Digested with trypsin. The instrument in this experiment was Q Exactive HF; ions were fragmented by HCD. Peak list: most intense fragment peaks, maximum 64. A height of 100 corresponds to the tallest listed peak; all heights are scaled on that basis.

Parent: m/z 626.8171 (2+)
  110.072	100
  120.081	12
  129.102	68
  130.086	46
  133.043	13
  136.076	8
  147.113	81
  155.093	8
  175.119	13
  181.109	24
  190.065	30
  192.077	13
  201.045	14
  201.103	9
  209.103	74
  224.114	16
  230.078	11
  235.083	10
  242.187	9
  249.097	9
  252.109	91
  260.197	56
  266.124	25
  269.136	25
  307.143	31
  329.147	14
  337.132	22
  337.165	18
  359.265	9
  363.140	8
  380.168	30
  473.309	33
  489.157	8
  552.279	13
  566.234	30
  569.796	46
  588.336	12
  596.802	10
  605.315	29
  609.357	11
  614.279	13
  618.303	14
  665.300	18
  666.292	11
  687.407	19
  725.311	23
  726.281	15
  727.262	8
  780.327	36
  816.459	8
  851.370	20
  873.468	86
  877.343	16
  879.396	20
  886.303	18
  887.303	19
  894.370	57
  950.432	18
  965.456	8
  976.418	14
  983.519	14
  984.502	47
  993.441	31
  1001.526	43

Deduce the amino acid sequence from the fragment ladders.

The precursor is at m/z 626.8171, its charge is 2+, and its neutral mass is 1251.620 Da.

For the y series, read from the C-terminus and start from water plus a proton (19.018):
y1 147.113: +128.095 = K
y2 260.197: +113.084 = L/I
y3 359.265: +99.068 = V
y4 473.309: +114.044 = N
y5 588.336: +115.027 = D
y6 687.407: +99.071 = V
y 873.468: +186.061 = a gap, perhaps W, or A + D, or E + G
y 1001.526: +128.058 = Q
MH+ - last y ion: 251.10 = a gap, perhaps H + N

b ladder (N-terminus first), start = proton (1.007):
b2 252.109: +251.102 = a gap, perhaps H + N
b3 380.168: +128.059 = Q
b 566.234: +186.066 = a gap, perhaps W, or A + D, or E + G
b 665.300: +99.066 = V
b 780.327: +115.027 = D
b 894.370: +114.043 = N
b 993.441: +99.071 = V
MH+ minus water minus the last b ion: 241.18 = a gap, perhaps K + L/I

Reading, N- to C-terminus: [gap 251.102]Q[gap 186.066]VDNVLK (unresolved stretches are given as masses). Leu and Ile weigh the same, so both are written L.

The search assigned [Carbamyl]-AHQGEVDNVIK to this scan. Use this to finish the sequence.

251.102 Da is [Carbamyl]-AH, whose residues add up to 251.102.
186.066 Da is GE, whose residues add up to 186.064.
Total: 1251.621 Da calculated, 1251.620 Da from the precursor.

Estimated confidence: highly likely, 85%
Peak identities: imm. H at 110.07; y1-18 at 129.10; y1-17 at 130.09; y1 at 147.11; a2 at 224.11; int(DN) at 230.08; y2-18 at 242.19; b2 at 252.11; y2 at 260.20; int(HQ) at 266.12; int(VDN) at 329.15; y3 at 359.27; b3-17 at 363.14; b3 at 380.17; y4 at 473.31; b5 at 566.23; y10^2+ at 569.80; y5 at 588.34; precursor-17^2+ at 618.30; b6 at 665.30; y6 at 687.41; b7 at 780.33; y8 at 873.47; b8-17 at 877.34; b8 at 894.37; b9-17 at 976.42; y9-18 at 983.52; y9-17 at 984.50; b9 at 993.44; y9 at 1001.53